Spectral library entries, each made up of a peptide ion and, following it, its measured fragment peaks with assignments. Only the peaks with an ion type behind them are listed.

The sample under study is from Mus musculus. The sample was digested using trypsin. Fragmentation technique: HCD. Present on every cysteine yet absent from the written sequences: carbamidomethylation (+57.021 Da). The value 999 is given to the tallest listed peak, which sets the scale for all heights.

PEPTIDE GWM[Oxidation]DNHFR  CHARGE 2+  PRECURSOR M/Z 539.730
mz[835.351] = 400 y6
mz[771.353] = 999 y6-CH4SO
mz[688.315] = 791 y5
mz[573.289] = 549 y4
mz[507.730] = 234 precursor-CH4SO++
mz[459.246] = 242 y3
mz[418.179] = 176 y6++
mz[386.180] = 184 y6-CH4SO++
mz[322.187] = 374 y2
mz[244.108] = 523 b2
mz[216.113] = 721 a2
mz[175.119] = 457 y1
mz[120.081] = 250 imm F
mz[110.071] = 310 imm H
Assignment confidence: confident, 99%

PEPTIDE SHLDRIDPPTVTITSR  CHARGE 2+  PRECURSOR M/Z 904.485
mz[1566.851] = 10 y14-NH3
mz[1231.645] = 11 b11
mz[1199.664] = 14 y11
mz[1086.579] = 22 y10
mz[971.553] = 999 y9
mz[954.529] = 38 y9-NH3
mz[953.543] = 22 y9-H2O
mz[895.979] = 77 precursor-NH3++
mz[895.483] = 62 precursor-H2O++
mz[837.422] = 940 b7
mz[820.396] = 45 b7-NH3
mz[819.412] = 10 b7-H2O
mz[722.395] = 13 b6
mz[705.369] = 12 b6-NH3
mz[678.387] = 108 y12++
mz[666.849] = 15 b12++
mz[657.844] = 34 b12-H2O++
mz[609.311] = 26 b5
mz[607.321] = 12 b11-H2O++
mz[592.285] = 17 b5-NH3
mz[385.220] = 38 int(LDR)
mz[363.199] = 11 y3
mz[338.183] = 21 b3
mz[225.098] = 46 b2
mz[175.119] = 39 y1
Assignment confidence: confident, 99%

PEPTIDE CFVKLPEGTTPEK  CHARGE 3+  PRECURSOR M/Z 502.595
mz[971.508] = 226 y9
mz[858.423] = 807 y8
mz[840.416] = 79 y8-H2O
mz[761.370] = 345 y7
mz[743.358] = 162 y7-H2O
mz[648.355] = 193 b5
mz[632.327] = 616 y6
mz[631.329] = 212 b5-NH3
mz[630.343] = 132 b5-H2O
mz[535.273] = 76 b4
mz[518.245] = 73 b4-NH3
mz[488.324] = 119 int(FVKL)
mz[474.257] = 210 y4
mz[429.715] = 467 y8++
mz[420.711] = 109 y8-H2O++
mz[407.176] = 315 b3
mz[373.209] = 861 y3
mz[341.257] = 101 int(VKL)
mz[316.667] = 103 y6++
mz[308.107] = 447 b2
mz[280.112] = 959 a2
mz[276.156] = 75 y2
mz[258.146] = 74 y2-H2O
mz[228.171] = 315 int(VK)
mz[227.103] = 342 int(PE)
mz[199.108] = 227 int(TP)
mz[147.113] = 305 y1
mz[133.043] = 463 a1
mz[130.087] = 208 y1-NH3
mz[129.103] = 999 y1-H2O
mz[120.081] = 154 imm F
Assignment confidence: confident, 99%

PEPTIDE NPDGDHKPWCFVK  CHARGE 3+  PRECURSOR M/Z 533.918
mz[836.413] = 920 y6
mz[739.360] = 201 y5
mz[694.824] = 164 y11++
mz[637.311] = 173 y10++
mz[591.240] = 121 int(PWCF)
mz[551.287] = 160 y8++
mz[495.903] = 116 y12+++
mz[444.170] = 118 int(PWC)
mz[438.209] = 141 int(GDHK)
mz[418.710] = 343 y6++
mz[246.181] = 124 y2
mz[195.076] = 155 b2-NH3
mz[147.113] = 559 y1
mz[130.086] = 382 y1-NH3
mz[129.102] = 999 y1-H2O
mz[120.081] = 293 imm F
mz[110.071] = 613 imm H
Assignment confidence: confident, 99%